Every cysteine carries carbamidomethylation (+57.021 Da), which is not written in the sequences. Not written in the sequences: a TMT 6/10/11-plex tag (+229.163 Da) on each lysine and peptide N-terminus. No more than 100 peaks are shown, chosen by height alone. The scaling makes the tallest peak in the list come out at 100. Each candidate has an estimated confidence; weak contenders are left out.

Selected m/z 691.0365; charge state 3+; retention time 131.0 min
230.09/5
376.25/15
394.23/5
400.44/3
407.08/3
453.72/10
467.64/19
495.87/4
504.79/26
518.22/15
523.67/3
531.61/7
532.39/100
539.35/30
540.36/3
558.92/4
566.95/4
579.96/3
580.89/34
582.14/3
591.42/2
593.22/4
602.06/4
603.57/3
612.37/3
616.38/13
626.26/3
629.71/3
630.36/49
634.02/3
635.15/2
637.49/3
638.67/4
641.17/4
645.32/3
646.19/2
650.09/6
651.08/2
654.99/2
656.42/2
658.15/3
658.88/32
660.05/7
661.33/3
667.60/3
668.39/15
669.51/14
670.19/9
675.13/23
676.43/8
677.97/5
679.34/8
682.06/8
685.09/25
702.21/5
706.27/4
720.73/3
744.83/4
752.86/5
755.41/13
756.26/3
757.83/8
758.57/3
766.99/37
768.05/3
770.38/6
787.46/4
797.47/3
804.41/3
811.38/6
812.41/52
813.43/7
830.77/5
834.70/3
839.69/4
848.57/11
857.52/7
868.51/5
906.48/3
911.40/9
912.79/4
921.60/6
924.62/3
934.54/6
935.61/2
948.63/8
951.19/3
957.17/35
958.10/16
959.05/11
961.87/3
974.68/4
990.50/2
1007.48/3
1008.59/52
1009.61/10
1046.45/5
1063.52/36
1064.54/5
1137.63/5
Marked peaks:
b6++ 532.39
y5 812.41
y7 1008.59
b8++ 630.36
b11++ 766.99
b6 1063.52
b7++ 580.89
b9++ 658.88
y2 539.35
y7++ 504.79
prec-H2O+++ 685.09
b5++ 467.64
y1 376.25
y3 668.39
y4 755.41
b12++ 848.57
y7 M+1 1009.61
y6 911.40
y5 M+1 813.43
b5 934.54
b4-NH3 770.38
y8 1137.63
b6 M+1 1064.54
b4 787.46
y4 M+1 756.26
y2 M+1 540.36
b5 M+1 935.61
Best candidate: RTNWFEPVGSEYK - 0.99
Chemical formula: C90[13C]8H145N21[15N]2O26
Monoisotopic mass: 2070.0940 Da
Error: -3.1 ppm
Explained intensity: 60%
Backbone bonds with an ion: 9 of 12
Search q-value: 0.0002
Source protein: Dimethylglycine dehydrogenase, mitochondrial (Dmgdh, A0A0G2K9Y2)
Location: 531-543
Protein's organism: Rattus norvegicus
Precursor neutral mass: 2070.088 Da

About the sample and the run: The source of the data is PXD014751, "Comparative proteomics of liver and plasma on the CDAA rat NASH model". The biological source of the sample is Rattus norvegicus. Experimental condition: strain: Han Wistar (RjHan:WI); time: 12 weeks on diet; diet: CDAA and CSAA animals mixed in one TMT plex. Digest: trypsin. Acquisition details: instrument Orbitrap Fusion Lumos, fragmentation CID. Low-resolution MS/MS; allow 0.5 m/z on fragment masses.